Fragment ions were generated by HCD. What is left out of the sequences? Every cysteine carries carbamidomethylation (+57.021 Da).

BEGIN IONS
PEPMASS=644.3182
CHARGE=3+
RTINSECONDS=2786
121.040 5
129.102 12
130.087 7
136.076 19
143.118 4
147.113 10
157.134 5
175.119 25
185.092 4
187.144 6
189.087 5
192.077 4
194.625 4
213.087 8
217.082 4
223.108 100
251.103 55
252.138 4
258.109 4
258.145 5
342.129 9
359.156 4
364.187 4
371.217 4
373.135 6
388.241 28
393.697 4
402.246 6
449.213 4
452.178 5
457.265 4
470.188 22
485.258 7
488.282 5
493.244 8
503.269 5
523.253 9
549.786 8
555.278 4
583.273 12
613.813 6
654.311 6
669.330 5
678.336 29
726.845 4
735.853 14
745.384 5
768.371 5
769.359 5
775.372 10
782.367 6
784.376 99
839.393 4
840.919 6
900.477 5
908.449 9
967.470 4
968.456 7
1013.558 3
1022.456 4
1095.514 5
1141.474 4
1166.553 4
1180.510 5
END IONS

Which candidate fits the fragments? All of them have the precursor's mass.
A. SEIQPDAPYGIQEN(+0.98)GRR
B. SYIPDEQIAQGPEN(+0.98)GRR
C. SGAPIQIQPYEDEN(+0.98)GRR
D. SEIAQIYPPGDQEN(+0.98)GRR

B fits best.

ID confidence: high, 90%
Labelled peaks: 175.119 is y1, 388.241 is y3, 194.625 is y3++, 503.269 is y4, 252.138 is y4++, 393.697 is y7++, 493.244 is y9++, 549.786 is y10++, 613.813 is y11++, 678.336 is y12++, 735.853 is y13++, 784.376 is y14++, 523.253 is y14+++, 840.919 is y15++, 251.103 is b2, 364.187 is b3, 371.217 is y3-NH3, 485.258 is y4-H2O, 768.371 is y7-H2O, 769.359 is y7-NH3, 449.213 is y8-NH3++, 967.470 is y9-H2O, 968.456 is y9-NH3, 669.330 is y12-H2O++, 726.845 is y13-H2O++, 775.372 is y14-H2O++, 223.108 is a2, 185.092 is PD-CO internal, 213.087 is PD internal, 258.109 is EQ internal, 342.129 is PDE internal, 373.135 is DEQ internal, 470.188 is PDEQ internal, 583.273 is PDEQI internal, 654.311 is PDEQIA internal, 136.076 is imm(Y)